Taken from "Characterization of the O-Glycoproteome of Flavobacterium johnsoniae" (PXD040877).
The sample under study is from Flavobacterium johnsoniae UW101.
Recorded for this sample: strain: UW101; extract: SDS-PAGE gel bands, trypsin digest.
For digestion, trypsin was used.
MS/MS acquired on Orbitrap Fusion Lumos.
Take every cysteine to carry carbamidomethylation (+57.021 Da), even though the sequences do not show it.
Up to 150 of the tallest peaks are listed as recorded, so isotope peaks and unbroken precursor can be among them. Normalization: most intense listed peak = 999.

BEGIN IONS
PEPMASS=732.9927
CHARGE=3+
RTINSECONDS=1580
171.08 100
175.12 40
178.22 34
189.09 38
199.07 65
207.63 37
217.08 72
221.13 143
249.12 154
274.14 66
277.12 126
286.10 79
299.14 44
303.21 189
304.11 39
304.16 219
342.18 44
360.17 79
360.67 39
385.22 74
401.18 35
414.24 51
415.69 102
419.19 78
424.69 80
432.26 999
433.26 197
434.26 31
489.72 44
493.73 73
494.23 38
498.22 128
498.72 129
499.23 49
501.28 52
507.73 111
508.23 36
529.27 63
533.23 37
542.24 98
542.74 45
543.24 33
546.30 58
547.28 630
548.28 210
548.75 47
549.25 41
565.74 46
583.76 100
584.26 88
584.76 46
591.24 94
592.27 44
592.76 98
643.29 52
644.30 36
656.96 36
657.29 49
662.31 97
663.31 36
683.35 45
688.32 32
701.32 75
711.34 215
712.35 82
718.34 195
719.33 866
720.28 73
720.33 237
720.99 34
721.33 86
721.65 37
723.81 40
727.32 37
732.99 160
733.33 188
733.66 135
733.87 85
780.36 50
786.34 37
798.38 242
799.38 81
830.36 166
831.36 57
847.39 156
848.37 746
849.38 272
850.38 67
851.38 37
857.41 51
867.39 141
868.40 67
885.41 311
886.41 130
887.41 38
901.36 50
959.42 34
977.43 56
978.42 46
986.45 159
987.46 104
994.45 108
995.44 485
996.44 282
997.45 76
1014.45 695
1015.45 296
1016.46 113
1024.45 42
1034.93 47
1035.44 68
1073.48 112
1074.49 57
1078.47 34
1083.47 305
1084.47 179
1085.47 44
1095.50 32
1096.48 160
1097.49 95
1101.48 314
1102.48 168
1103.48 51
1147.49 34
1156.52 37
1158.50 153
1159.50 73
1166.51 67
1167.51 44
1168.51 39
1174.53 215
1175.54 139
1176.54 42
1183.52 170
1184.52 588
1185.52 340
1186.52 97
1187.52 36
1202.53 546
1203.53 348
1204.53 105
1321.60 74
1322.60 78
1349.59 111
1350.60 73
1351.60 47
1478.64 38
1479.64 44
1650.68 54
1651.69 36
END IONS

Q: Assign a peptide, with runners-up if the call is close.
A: IDRYYSSESTFEGDN[Deamidated]ERK
Confidence: 0.99
Runners-up: none

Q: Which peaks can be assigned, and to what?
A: 171.08 -> int ST-H2O; 189.09 -> int ST; 199.07 -> int SE-H2O; 207.63 -> y3-H2O++; 217.08 -> int SE; 221.13 -> int TF-CO; 249.12 -> int TF; 274.14 -> y4++; 277.12 -> int FE; 286.10 -> int SSE-H2O; 303.21 -> y2; 304.11 -> int SSE; 360.17 -> y6++; 360.67 -> y6++ iso1; 385.22 -> b3; 401.18 -> int N[Deamidated]ER; 414.24 -> y3-H2O; 415.69 -> y7-H2O++; 424.69 -> y7++; 432.26 -> y3; 433.26 -> y3 iso1; 434.26 -> y3 iso2; 498.22 -> y8++; 498.72 -> b8-H2O++; 499.23 -> b8-H2O++ iso1; 507.73 -> b8++; 508.23 -> b8++ iso1; 529.27 -> y4-H2O; 542.24 -> b9-H2O++; 542.74 -> b9-H2O++ iso1; 543.24 -> b9-H2O++ iso2; 547.28 -> y4; 548.28 -> y4 iso1; 548.75 -> y9++; 549.25 -> y9++ iso1; 592.27 -> y10++; 592.76 -> b10-H2O++; 656.96 -> y16+++; 657.29 -> y16+++ iso1; 662.31 -> y5; 663.31 -> y5 iso1; 683.35 -> a5; 701.32 -> y6-H2O; 711.34 -> b5; 712.35 -> b5 iso1; 719.33 -> y6; 720.33 -> y6 iso1; 727.32 -> p-NH3+++; 732.99 -> p+++; 733.33 -> p+++ iso1; 733.66 -> p+++ iso2; 780.36 -> b6-H2O; 798.38 -> b6; 799.38 -> b6 iso1; 830.36 -> y7-H2O; 831.36 -> y7-H2O iso1; 848.37 -> y7; 849.38 -> y7 iso1; 850.38 -> y7 iso2; 851.38 -> y7 iso3; 857.41 -> a7; 867.39 -> b7-H2O; 868.40 -> b7-H2O iso1; 885.41 -> b7; 886.41 -> b7 iso1; 887.41 -> b7 iso2; 977.43 -> y8-H2O; 978.42 -> y8-NH3; 986.45 -> a8; 987.46 -> a8 iso1; 995.44 -> y8; 996.44 -> y8 iso1; 997.45 -> y8 iso2; 1014.45 -> b8; 1015.45 -> b8 iso1; 1016.46 -> b8 iso2; 1073.48 -> a9; 1074.49 -> a9 iso1; 1078.47 -> y9-H2O; 1083.47 -> b9-H2O; 1084.47 -> b9-H2O iso1; 1085.47 -> b9-H2O iso2; 1096.48 -> y9; 1097.49 -> y9 iso1; 1101.48 -> b9; 1102.48 -> b9 iso1; 1103.48 -> b9 iso2; 1174.53 -> a10; 1175.54 -> a10 iso1; 1176.54 -> a10 iso2; 1183.52 -> y10; 1184.52 -> b10-H2O; 1185.52 -> b10-H2O iso1; 1186.52 -> b10-H2O iso2; 1187.52 -> b10-H2O iso3; 1202.53 -> b10; 1203.53 -> b10 iso1; 1204.53 -> b10 iso2; 1321.60 -> a11; 1322.60 -> a11 iso1; 1349.59 -> b11; 1350.60 -> b11 iso1; 1351.60 -> b11 iso2; 1478.64 -> b12; 1479.64 -> b12 iso1; 1650.68 -> b14; 1651.69 -> b14 iso1